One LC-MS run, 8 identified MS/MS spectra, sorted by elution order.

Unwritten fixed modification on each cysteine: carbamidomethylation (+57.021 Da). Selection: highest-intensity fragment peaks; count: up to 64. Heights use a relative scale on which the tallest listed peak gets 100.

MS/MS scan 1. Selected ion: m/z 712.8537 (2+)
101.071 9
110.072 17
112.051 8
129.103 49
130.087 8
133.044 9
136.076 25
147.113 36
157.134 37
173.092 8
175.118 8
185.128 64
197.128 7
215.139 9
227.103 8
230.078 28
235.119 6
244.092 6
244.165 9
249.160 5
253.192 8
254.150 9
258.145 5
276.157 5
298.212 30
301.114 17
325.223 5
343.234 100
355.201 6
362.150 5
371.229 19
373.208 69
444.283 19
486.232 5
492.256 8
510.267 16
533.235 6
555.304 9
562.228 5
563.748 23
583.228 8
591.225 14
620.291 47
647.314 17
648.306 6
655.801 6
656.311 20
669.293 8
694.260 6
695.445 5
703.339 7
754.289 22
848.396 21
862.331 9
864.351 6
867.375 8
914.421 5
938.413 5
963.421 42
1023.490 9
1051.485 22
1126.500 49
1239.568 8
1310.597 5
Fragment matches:
- imm. H, 110.07
- y1-H2O, 129.10
- y1-NH3, 130.09
- imm. Y, 136.08
- y1, 147.11
- a2, 157.13
- b2, 185.13
- int PE, 227.10
- int HP, 235.12
- y2-H2O, 258.15
- y2, 276.16
- b3, 298.21
- y3-H2O, 355.20
- y3, 373.21
- y4-H2O, 492.26
- y4, 510.27
- y9²⁺, 563.75
- y10²⁺, 620.29
- y5, 647.31
- y11²⁺, 655.80
- p-H2O²⁺, 703.34
- y7, 848.40
- b8, 914.42
- y8, 963.42
- b9, 1051.49
- y9, 1126.50
- y10, 1239.57
- y11, 1310.60
Best candidate: LAIYDSNHHPEK isolated at M+1 [very strong]
Chemical formula: C63H94N18O20 | Protein's organism: Giardia intestinalis | Order not shown by the fragments: S6-N7

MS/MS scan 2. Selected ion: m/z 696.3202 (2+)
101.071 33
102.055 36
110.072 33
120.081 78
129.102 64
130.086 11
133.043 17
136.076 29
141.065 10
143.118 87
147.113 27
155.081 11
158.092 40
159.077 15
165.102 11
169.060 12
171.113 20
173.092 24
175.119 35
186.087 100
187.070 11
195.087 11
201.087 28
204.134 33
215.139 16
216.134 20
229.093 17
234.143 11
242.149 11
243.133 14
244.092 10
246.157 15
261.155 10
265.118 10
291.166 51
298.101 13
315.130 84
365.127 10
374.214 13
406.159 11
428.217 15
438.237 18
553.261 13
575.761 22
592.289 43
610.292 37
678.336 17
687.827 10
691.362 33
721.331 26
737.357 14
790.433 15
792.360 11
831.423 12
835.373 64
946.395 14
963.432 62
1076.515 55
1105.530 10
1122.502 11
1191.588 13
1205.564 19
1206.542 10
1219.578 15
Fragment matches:
- imm. Q, 101.07
- imm. E, 102.06
- a2, 158.09
- b2-NH3, 169.06
- y1, 175.12
- b2, 186.09
- y2, 246.16
- b3-NH3, 298.10
- b3, 315.13
- y3, 374.21
- b4, 428.22
- y5, 592.29
- y6, 721.33
- y7, 835.37
- y8, 963.43
- y9, 1076.52
- y10, 1205.56
Best candidate: NAELQNESMQAR isolated at M+1 [strong]
Chemical formula: C54H91N19O22S | Protein's organism: Giardia intestinalis | Order not shown by the fragments: N1-A2, S8-M9

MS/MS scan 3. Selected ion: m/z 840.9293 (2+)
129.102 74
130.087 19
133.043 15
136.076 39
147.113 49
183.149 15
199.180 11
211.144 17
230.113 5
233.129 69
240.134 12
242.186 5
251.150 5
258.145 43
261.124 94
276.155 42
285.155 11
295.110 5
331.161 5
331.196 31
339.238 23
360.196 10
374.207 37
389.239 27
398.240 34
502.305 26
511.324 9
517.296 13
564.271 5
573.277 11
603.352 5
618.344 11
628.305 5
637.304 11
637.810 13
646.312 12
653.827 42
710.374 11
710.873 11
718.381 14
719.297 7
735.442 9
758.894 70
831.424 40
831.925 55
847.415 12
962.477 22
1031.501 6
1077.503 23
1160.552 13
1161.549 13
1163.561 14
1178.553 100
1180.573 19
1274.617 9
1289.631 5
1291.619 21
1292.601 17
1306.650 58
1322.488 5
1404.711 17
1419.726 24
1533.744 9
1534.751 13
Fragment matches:
- y1-H2O, 129.10
- y1-NH3, 130.09
- imm. Y, 136.08
- y1, 147.11
- int PI-CO, 183.15
- int PI, 211.14
- int TQ, 230.11
- a2, 233.13
- int IK, 242.19
- y2-H2O, 258.15
- b2, 261.12
- y2, 276.16
- int TTQ, 331.16
- int PIK, 339.24
- b3, 374.21
- y3, 389.24
- b4, 502.31
- y4, 517.30
- b10-H2O²⁺, 573.28
- b5, 603.35
- y5, 618.34
- b11-H2O²⁺, 637.30
- b11-H2O²⁺ M+1, 637.81
- b11²⁺, 646.31
- y11²⁺, 653.83
- y12²⁺, 710.37
- y12²⁺ M+1, 710.87
- b6, 718.38
- y13²⁺, 758.89
- p-H2O²⁺, 831.42
- p-NH3²⁺, 831.93
- b7, 847.42
- y8, 962.48
- y9, 1077.50
- y10-H2O, 1160.55
- y10-H2O M+1, 1161.55
- b10, 1163.56
- y10, 1178.55
- y11-NH3, 1289.63
- b11, 1291.62
- y11, 1306.65
- b12, 1404.71
- y12, 1419.73
- b13, 1533.74
- b13 M+1, 1534.75
Best candidate: YPIKTDENTTQIEK isolated at M+1 [very strong]
Chemical formula: C73H118N18O27 | Protein's organism: Giardia intestinalis | Order not shown by the fragments: N8-T9

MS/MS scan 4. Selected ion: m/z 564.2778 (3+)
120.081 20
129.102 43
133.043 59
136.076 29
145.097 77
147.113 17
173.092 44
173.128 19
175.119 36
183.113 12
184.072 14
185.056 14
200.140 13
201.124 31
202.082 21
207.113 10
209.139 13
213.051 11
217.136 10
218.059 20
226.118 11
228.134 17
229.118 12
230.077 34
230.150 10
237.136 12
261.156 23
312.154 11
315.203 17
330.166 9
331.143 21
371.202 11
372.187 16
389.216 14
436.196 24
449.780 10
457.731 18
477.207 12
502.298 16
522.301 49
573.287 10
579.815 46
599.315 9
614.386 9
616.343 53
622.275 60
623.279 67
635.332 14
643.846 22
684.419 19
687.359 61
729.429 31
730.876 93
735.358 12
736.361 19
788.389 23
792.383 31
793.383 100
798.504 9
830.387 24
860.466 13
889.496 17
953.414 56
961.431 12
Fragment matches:
- y1, 175.12
- a2, 202.08
- b2-NH3, 213.05
- b2, 230.08
- y9²⁺, 522.30
- y10²⁺, 579.82
- y11-NH3²⁺, 635.33
- y11²⁺, 643.85
- y12²⁺, 687.36
- y13²⁺, 730.88
- y14²⁺, 788.39
Best candidate: NDSSQDTAALNELRR isolated at M+1 [very strong]
Chemical formula: C66H112N24O28 | Protein's organism: Giardia intestinalis | Order not shown by the fragments: T7-R14

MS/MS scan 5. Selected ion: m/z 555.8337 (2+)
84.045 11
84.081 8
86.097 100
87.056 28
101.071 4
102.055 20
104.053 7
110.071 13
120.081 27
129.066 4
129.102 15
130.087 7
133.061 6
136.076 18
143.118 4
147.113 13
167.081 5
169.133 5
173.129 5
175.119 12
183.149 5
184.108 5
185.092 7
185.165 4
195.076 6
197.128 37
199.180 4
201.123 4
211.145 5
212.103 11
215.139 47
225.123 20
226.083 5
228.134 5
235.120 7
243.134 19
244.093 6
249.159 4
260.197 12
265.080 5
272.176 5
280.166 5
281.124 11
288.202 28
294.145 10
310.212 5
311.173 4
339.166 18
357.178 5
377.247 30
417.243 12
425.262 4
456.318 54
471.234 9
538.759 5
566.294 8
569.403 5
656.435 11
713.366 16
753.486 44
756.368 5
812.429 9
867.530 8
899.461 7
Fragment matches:
- imm. E-H2O, 84.05
- imm. K-NH3, 84.08
- imm. L/I, 86.10
- imm. N, 87.06
- a1, 102.06
- y1-H2O, 129.10
- y1-NH3, 130.09
- y1, 147.11
- int PS-H2O, 167.08
- int PV-CO, 169.13
- int SI-CO, 173.13
- int IP-CO, 183.15
- int NP-CO, 184.11
- int PS, 185.09
- int PV, 197.13
- int SI, 201.12
- int IP, 211.15
- int NP, 212.10
- a2, 215.14
- b2-H2O, 225.12
- int LN, 228.13
- b2, 243.13
- y2, 260.20
- int IPV, 310.21
- b3-H2O, 339.17
- b3, 357.18
- y7²⁺, 377.25
- y8-H2O²⁺, 425.26
- y4, 456.32
- y5, 569.40
- y6, 656.44
- y7, 753.49
- y8, 867.53
Best candidate: ELNPSIPVLK isolated at M+1 [very strong]
Chemical formula: C51H88N12O15 | Protein's organism: Giardia intestinalis | Order not shown by the fragments: E1-L2, P7-V8

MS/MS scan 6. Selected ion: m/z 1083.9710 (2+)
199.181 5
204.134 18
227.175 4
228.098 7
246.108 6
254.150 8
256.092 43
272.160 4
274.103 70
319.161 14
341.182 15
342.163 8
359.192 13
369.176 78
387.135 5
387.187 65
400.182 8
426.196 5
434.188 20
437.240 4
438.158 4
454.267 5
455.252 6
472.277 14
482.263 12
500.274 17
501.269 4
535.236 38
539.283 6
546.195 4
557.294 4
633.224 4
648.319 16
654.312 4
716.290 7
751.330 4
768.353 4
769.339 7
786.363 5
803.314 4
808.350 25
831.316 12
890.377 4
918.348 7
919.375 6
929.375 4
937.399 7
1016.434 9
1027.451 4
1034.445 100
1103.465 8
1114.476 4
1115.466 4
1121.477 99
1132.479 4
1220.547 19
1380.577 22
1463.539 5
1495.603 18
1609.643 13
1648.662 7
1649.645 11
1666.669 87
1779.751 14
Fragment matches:
- int LI-CO, 199.18
- y2, 204.13
- int LI, 227.18
- a3, 246.11
- int GTL-H2O, 254.15
- b3-H2O, 256.09
- int GTL, 272.16
- b3, 274.10
- y3, 319.16
- a4, 359.19
- b4-H2O, 369.18
- int PEC, 387.14
- b4, 387.19
- int IGND, 400.18
- y4, 434.19
- a5, 472.28
- b5-H2O, 482.26
- b5, 500.27
- y5, 535.24
- b6-H2O, 539.28
- b6, 557.29
- y6, 648.32
- b7-NH3, 654.31
- int PECLTD, 716.29
- b8-H2O, 768.35
- b8-NH3, 769.34
- b8, 786.36
- y7, 808.35
- y16²⁺, 890.38
- y8-H2O, 919.38
- b9-NH3, 929.38
- y8, 937.40
- y9-H2O, 1016.43
- b10-H2O, 1027.45
- y9, 1034.45
- y10-H2O, 1103.47
- b11-H2O, 1114.48
- b11-NH3, 1115.47
- y10, 1121.48
- y11, 1220.55
- y12, 1380.58
- y13, 1495.60
- y14, 1609.64
- y15-H2O, 1648.66
- y15-NH3, 1649.65
- y15, 1666.67
- y16, 1779.75
Best candidate: DGTLIGNDCVSPECLTDDGK isolated at M+1 [very strong]
Chemical formula: C86H140N24O37S2 | Protein's organism: Giardia intestinalis | Order not shown by the fragments: D1-T3, G19-K20

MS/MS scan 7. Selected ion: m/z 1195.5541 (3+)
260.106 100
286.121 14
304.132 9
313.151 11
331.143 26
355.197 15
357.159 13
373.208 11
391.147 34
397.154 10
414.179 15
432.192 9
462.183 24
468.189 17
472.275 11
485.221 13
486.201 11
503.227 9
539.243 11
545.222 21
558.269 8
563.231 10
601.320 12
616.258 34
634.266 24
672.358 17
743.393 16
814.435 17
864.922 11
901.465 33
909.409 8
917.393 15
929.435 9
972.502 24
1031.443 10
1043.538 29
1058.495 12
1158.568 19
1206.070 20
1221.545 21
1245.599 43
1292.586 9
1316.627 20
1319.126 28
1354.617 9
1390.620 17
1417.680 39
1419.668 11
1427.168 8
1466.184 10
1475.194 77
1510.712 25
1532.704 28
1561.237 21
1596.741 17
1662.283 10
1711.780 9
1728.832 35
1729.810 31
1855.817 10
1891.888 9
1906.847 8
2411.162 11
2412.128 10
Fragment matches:
- b2, 260.11
- int MAT-H2O, 286.12
- int MAT, 304.13
- int PTN, 313.15
- int QMA, 331.14
- y3-H2O, 355.20
- y3, 373.21
- b3, 391.15
- int QMAT, 432.19
- b4, 462.18
- y4, 472.28
- int PTNPE, 539.24
- b5-H2O, 545.22
- b5, 563.23
- y5, 601.32
- b6-H2O, 616.26
- b6, 634.27
- y6, 672.36
- y7, 743.39
- y8, 814.44
- y18²⁺, 864.92
- y9, 901.47
- y10, 972.50
- y11, 1043.54
- y12, 1158.57
- y24²⁺, 1206.07
- y13, 1245.60
- y14, 1316.63
- y26²⁺, 1319.13
- y15, 1417.68
- y29-H2O²⁺, 1466.18
- y29²⁺, 1475.19
- y30²⁺, 1510.71
- y16, 1532.70
- y31²⁺, 1561.24
- y32²⁺, 1596.74
- y33²⁺, 1662.28
- y18, 1728.83
- y19, 1891.89
- y24, 2411.16
Best candidate: MQMATAPTNPEPHGVEYPVDTASDAASAAAEVEPK isolated at M+2 [very strong]
Chemical formula: C152H236N40O56S2 | Protein's organism: Giardia intestinalis | Order not shown by the fragments: M1-Q2, P7-N9, P10-E11, P12-E16, P18-V19, E33-K35

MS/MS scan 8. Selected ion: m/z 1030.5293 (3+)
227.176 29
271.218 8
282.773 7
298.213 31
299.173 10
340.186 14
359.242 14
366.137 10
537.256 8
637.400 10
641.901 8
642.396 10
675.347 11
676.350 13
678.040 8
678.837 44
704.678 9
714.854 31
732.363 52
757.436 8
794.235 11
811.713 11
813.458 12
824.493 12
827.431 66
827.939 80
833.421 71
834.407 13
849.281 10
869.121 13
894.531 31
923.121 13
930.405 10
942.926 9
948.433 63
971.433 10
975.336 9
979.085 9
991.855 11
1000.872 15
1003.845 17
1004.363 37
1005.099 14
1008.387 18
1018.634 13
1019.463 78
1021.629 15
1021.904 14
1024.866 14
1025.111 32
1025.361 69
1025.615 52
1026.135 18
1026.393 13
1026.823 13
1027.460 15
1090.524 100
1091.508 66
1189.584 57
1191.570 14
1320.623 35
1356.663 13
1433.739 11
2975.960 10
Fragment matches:
- b2, 227.18
- b3, 298.21
- int NAL, 299.17
- int PLE, 340.19
- y3, 359.24
- y11-NH3²⁺, 537.26
- b6, 637.40
- y6, 675.35
- y6 M+1, 676.35
- y7, 732.36
- y8, 833.42
- b9, 894.53
- y9, 948.43
- y10, 1019.46
- y11, 1090.52
- y12, 1189.58
- y13, 1320.62
Best candidate: LLAPLESGITTDTGVNALMVAADTGSNDALR isolated at M+3 [strong]
Chemical formula: C130H220N36O48S | Protein's organism: Giardia intestinalis | Order not shown by the fragments: P4-E6, S7-I9, T10-L18, S26-D28, A29-R31

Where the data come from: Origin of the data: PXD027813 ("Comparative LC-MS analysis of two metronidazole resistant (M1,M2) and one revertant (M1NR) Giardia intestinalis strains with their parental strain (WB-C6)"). Species sampled: Giardia lamblia ATCC 50803. Proteomic comparison of two UV-mutagenesis-derived, in vitro selected metronidazole-resistant Giardia intestinalis lines (M1, M2) and a spontaneous sensitive revertant (M1NR) with their parental line WB-C6, to find changes underlying metronidazole resistance. Four replicates per line were grown without metronidazole; M1 was also grown with 20 µM metronidazole. Conditions of this sample: material: trophozoite cells; medium: TYI-S-33; strain: WB-C6; genotype: parental, metronidazole sensitive. Cleaved with trypsin. The fragmentation method was HCD, and the measurements were made on Q Exactive Plus.